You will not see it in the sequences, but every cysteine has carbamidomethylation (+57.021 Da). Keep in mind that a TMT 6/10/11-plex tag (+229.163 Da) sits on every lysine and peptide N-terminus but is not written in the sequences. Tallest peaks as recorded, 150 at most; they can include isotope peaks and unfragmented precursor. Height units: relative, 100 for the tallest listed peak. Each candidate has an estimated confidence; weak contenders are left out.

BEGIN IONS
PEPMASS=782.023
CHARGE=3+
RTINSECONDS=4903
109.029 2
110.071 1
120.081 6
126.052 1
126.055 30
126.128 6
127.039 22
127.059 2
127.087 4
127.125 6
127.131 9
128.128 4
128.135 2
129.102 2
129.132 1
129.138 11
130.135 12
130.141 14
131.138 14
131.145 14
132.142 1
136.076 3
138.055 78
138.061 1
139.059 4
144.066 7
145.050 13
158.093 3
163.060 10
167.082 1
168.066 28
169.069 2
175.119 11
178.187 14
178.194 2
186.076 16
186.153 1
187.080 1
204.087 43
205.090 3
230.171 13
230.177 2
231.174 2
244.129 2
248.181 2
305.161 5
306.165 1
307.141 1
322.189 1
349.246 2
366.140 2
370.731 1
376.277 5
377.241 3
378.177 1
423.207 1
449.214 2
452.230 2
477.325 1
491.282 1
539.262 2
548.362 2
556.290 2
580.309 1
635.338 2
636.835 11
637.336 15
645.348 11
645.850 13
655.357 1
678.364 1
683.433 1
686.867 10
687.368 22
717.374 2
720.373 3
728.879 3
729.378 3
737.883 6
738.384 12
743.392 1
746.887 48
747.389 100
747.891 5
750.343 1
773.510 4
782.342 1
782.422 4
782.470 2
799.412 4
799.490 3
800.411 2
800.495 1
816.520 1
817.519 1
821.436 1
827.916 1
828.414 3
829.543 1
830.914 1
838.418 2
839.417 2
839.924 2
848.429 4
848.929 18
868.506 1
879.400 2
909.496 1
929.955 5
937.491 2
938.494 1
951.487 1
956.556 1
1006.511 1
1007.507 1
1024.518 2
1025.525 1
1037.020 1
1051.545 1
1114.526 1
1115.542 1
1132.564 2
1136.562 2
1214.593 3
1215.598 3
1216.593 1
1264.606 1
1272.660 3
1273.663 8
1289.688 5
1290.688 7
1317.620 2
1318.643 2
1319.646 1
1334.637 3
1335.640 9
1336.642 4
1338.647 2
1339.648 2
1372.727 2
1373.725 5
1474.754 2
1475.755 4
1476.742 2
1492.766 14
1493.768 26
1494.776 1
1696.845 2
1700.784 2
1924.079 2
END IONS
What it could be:
* FN[Glycan:HexNAc2Hex4]GSVSFFR [90%]
Modified residues: an N-glycan of composition HexNAc2Hex4 on N2
Calculated mass: 2343.0468 Da
Backbone bonds with an ion: 7 of 8
From protein: Microfibril-associated glycoprotein 4 (MFAP4, P55083)
Residues: 86-94
Organism: Homo sapiens
Neutral mass: 2343.047 Da
Order taken from the database: G3-S4
Matched peaks: 120.081: F immonium; 126.128: tag reporter; 127.125: tag reporter; 127.131: tag reporter; 128.128: tag reporter; 128.135: tag reporter; 129.132: tag reporter; 129.138: tag reporter; 130.135: tag reporter; 130.141: tag reporter; 131.138: tag reporter; 131.145: tag reporter; 132.142: tag reporter iso1; 138.055: ox HexNAc fragment; 139.059: ox HexNAc fragment iso1; 144.066: ox HexNAc fragment; 158.093: y1-NH3; 168.066: ox HexNAc-2H2O; 169.069: ox HexNAc-2H2O iso1; 175.119: y1; 186.076: ox HexNAc-H2O; 187.080: ox HexNAc-H2O iso1; 204.087: ox HexNAc; 205.090: ox HexNAc iso1; 230.171: intact tag; 231.174: intact tag iso1; 244.129: GSV internal; 305.161: y2-NH3; 306.165: y2-NH3 iso1; 322.189: y2; 349.246: a1; 366.140: ox HexHexNAc; 377.241: b1; 452.230: y3-NH3; 491.282: b2; 539.262: y4-NH3; 556.290: y4; 635.338: b4; 645.348: Y0++; 645.850: Y0++ iso1; 655.357: y5; 717.374: b5-NH3; 746.887: Y1++; 799.412: y7; 800.411: y7 iso1; 821.436: b6; 848.429: Y2++; 951.487: b7-NH3; 1289.688: Y0; 1290.688: Y0 iso1; 1492.766: Y1

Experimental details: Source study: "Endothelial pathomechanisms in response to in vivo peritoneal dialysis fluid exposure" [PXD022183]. Taxonomy: Homo sapiens. Proteolysis: trypsin. Mass spectrometer: Q Exactive. Fragmentation method: HCD.